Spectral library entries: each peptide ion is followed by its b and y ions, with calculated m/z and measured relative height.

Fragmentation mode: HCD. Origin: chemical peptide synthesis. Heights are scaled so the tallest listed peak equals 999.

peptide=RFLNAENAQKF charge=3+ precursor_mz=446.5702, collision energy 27
166.086/230 "y1", 266.156/80 "b4(2+)",
294.181/370 "y2", 301.674/50 "b5(2+)",
304.177/300 "b2", 366.195/20 "b6(2+)",
417.261/470 "b3", 422.240/110 "y3",
458.735/50 "b8(2+)", 493.277/180 "y4",
531.304/989 "b4", 591.301/40 "y10(2+)",
602.341/999 "b5", 607.320/609 "y5",
731.383/290 "b6", 736.362/110 "y6",
807.400/50 "y7", 845.426/100 "b7",
916.464/20 "b8", 1044.522/40 "b9"

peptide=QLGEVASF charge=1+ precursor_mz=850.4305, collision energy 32
166.086/588 "y1", 242.150/783 "b2",
253.118/666 "y2", 299.171/411 "b3",
423.224/118 "y4", 428.214/999 "b4",
527.282/274 "b5", 598.320/137 "b6",
685.352/196 "b7"

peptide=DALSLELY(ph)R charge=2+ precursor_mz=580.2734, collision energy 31
175.119/100 "y1", 187.071/340 "b2",
300.155/170 "b3", 387.187/120 "b4",
418.149/120 "y2", 487.241/20 "y7(2+)",
531.233/260 "y3", 660.275/310 "y4",
773.359/470 "y5", 860.391/999 "y6",
973.475/110 "y7"

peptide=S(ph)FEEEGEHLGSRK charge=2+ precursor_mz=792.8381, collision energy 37
147.113/70 "y1", 303.214/60 "y2",
315.074/70 "b2", 349.209/150 "y6(2+)",
390.246/100 "y3", 413.730/30 "y7(2+)",
442.241/150 "y8(2+)", 444.117/90 "b3",
447.267/889 "y4", 506.762/140 "y9(2+)",
560.352/659 "y5", 571.283/200 "y10(2+)",
635.805/140 "y11(2+)", 697.410/749 "y6",
709.339/100 "y12(2+)", 826.453/210 "y7",
883.474/999 "y8", 1012.517/619 "y9",
1141.560/719 "y10", 1270.602/180 "y11"

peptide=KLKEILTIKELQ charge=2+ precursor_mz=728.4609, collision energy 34
147.076/999 "y1", 242.186/469 "b2",
260.160/489 "y2", 370.281/163 "b3",
389.203/41 "y3", 499.324/82 "b4",
517.298/489 "y4", 534.363/102 "b9(2+)",
598.884/428 "b10(2+)", 607.871/184 "y10(2+)",
612.408/224 "b5", 630.382/163 "y5",
655.426/326 "b11(2+)", 664.413/41 "y11(2+)",
725.492/245 "b6", 731.430/204 "y6",
826.540/245 "b7", 844.514/224 "y7",
939.624/387 "b8", 957.598/122 "y8",
1067.719/61 "b9", 1086.641/102 "y9",
1196.761/102 "b10", 1214.735/82 "y10",
1309.845/61 "b11", 1327.820/20 "y11"

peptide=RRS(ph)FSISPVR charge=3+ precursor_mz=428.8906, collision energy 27
157.108/120 "b2(2+)", 175.119/440 "y1",
186.124/70 "y3(2+)", 229.640/60 "y4(2+)",
240.608/500 "b3(2+)", 274.187/30 "y2",
314.142/80 "b4(2+)", 357.658/300 "b5(2+)",
371.240/480 "y3", 414.200/50 "b6(2+)",
457.716/160 "b7(2+)", 458.272/999 "y4",
480.208/20 "b3", 506.242/30 "b8(2+)",
555.776/50 "b9(2+)", 571.356/539 "y5",
627.276/20 "b4", 658.388/310 "y6",
714.308/20 "b5", 805.457/300 "y7",
827.392/30 "b6", 972.455/10 "y8"